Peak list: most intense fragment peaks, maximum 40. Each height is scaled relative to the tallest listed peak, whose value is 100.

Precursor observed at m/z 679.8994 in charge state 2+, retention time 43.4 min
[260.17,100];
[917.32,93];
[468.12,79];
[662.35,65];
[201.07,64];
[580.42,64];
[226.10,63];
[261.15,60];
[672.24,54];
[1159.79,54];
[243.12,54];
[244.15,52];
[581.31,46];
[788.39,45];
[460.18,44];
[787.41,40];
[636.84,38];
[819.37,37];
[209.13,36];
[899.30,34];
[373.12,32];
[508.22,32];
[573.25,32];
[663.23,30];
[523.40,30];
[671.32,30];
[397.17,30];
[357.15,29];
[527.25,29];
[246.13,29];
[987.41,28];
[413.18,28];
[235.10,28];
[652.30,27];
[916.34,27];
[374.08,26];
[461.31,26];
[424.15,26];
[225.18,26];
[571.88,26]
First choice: SLNKEDVLSILK (almost certain, 99%)
PTMs: none | Monoisotopic mass: 1357.7817 Da | Share of listed intensity explained: 25% | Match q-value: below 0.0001 | Protein match: Probable NADH-dependent butanol dehydrogenase 1 (yugJ, O05239) | Residues: 373-384 | Taxon: Bacillus subtilis
Peaks accounted for: y2 260.17, b2 201.07, y6 672.24, y4 460.18, y7 787.41, b8 899.30, y3 373.12, y5 573.25, y8 916.34

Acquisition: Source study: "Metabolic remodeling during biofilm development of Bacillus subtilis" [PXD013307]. Organism: Bacillus subtilis subsp. subtilis NCIB 3610 = ATCC 6051 = DSM 10. Proteins were proteolysed with trypsin. Precursor fragmentation: HCD. Fragment tolerance: 0.5 m/z.